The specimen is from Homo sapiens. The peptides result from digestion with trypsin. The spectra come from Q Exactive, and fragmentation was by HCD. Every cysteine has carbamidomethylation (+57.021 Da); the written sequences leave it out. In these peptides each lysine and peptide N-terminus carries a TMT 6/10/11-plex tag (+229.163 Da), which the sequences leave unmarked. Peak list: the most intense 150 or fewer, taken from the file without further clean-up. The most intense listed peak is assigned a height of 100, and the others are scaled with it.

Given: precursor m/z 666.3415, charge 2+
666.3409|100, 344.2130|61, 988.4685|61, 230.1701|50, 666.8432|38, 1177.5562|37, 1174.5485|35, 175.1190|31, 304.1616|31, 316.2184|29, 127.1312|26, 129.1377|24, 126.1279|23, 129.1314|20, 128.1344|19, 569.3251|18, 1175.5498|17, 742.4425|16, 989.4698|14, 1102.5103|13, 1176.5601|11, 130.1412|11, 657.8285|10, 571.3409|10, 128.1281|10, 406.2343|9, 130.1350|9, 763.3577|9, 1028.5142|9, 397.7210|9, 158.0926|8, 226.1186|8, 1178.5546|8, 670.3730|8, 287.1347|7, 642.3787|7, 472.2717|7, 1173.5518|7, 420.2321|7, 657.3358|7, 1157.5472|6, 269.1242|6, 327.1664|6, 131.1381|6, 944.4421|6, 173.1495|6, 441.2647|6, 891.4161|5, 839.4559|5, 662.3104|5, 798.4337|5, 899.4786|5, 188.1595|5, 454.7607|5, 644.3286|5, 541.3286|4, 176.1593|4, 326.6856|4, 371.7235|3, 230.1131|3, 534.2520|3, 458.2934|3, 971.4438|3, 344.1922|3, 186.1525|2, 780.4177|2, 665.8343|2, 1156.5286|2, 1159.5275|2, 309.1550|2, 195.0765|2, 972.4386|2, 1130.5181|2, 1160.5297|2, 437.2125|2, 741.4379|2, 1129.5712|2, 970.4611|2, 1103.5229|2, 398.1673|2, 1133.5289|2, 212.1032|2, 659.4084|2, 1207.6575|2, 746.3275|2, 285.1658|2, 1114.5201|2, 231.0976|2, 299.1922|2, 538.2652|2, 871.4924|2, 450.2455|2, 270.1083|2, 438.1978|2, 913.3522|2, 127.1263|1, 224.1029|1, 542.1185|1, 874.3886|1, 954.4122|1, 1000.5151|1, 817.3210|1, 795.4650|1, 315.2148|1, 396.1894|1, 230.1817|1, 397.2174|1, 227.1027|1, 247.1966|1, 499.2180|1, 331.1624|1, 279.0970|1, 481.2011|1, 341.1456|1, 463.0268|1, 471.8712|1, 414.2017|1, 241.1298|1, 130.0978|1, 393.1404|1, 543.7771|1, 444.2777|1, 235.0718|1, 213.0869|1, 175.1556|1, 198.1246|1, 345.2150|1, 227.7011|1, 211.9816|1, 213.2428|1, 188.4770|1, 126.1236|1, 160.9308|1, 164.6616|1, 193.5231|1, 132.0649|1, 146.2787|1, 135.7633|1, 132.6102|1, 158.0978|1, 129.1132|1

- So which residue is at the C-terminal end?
  R = arginine.

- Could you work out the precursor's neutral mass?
  M = (m/z − 1.00728) × 2 = 1330.668 Da.

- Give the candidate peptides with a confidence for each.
  NPQTQTEER
Confidence: almost certain

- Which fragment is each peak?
  126.1236 [reporter ion] | 126.1279 [reporter ion] | 127.1263 [reporter ion] | 127.1312 [reporter ion] | 128.1281 [reporter ion] | 128.1344 [reporter ion] | 129.1132 [R immonium] | 129.1314 [reporter ion] | 129.1377 [reporter ion] | 130.1350 [reporter ion] | 130.1412 [reporter ion] | 131.1381 [reporter ion] | 158.0926 [y1-NH3+] | 175.1190 [y1+] | 198.1246 [int PQ-CO] | 212.1032 [int QT-H2O] | 213.0869 [int TE-H2O] | 226.1186 [int PQ] | 230.1131 [int QT] | 230.1701 [cleaved tag] | 231.0976 [int TE] | 287.1347 [y2-NH3+] | 304.1616 [y2+] | 309.1550 [int PQT-H2O] | 316.2184 [a1+] | 327.1664 [int PQT] | 331.1624 [int TQT] | 344.2130 [b1+] | 345.2150 [b1+ 13C] | 441.2647 [b2+] | 534.2520 [y4+] | 541.3286 [a3+] | 569.3251 [b3+] | 642.3787 [a4+] | 657.3358 [prec-H2O++] | 657.8285 [prec-NH3++] | 662.3104 [y5+] | 666.3409 [prec++] | 666.8432 [prec++ 13C] | 670.3730 [b4+] | 746.3275 [y6-NH3+] | 763.3577 [y6+] | 780.4177 [b5-H2O+] | 798.4337 [b5+] | 874.3886 [y7-NH3+] | 891.4161 [y7+] | 899.4786 [b6+] | 970.4611 [y8-H2O+] | 971.4438 [y8-NH3+] | 972.4386 [y8-NH3+ 13C] | 988.4685 [y8+] | 989.4698 [y8+ 13C] | 1028.5142 [b7+]

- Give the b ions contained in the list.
  b1, b2, b3, b4, b5, b6 and b7.